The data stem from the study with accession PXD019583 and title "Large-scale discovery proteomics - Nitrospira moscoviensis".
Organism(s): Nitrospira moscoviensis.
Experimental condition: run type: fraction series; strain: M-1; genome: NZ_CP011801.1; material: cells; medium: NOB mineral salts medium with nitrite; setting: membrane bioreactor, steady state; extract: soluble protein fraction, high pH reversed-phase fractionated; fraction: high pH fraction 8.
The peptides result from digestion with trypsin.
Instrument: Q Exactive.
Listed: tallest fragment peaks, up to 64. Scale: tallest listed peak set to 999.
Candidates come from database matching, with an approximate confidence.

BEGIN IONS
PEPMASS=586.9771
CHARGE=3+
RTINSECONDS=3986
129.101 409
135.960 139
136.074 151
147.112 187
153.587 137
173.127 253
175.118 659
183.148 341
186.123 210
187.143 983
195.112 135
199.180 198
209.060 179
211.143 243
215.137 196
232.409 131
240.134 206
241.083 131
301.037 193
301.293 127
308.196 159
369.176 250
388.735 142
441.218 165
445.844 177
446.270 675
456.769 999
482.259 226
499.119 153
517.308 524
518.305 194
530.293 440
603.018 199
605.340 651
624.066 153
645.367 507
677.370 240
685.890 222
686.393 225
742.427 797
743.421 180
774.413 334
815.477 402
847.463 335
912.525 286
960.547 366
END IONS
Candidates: {"EGTVLVGTVEEGAAGTLR": "probable, 90%"}
Mods: none
Formula: C74H127N21O28
Calculated mass: 1757.9159 Da
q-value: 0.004
Protein: DUF481 domain-containing protein (NITMOv2_0200, A0A0K2G6T4)
Residues: 83-100
Protein's organism: Nitrospira moscoviensis
Precursor neutral mass: 1757.909 Da
Order not fixed by the main ion series: E1-E10, G12-A13, G15-L17
What each peak is:
175.118,y(1)
186.123,y(3)-H2O^2
369.176,b(4)-H2O
446.270,y(4)
482.259,b(5)-H2O
517.308,y(5)
645.367,y(7)
774.413,y(8)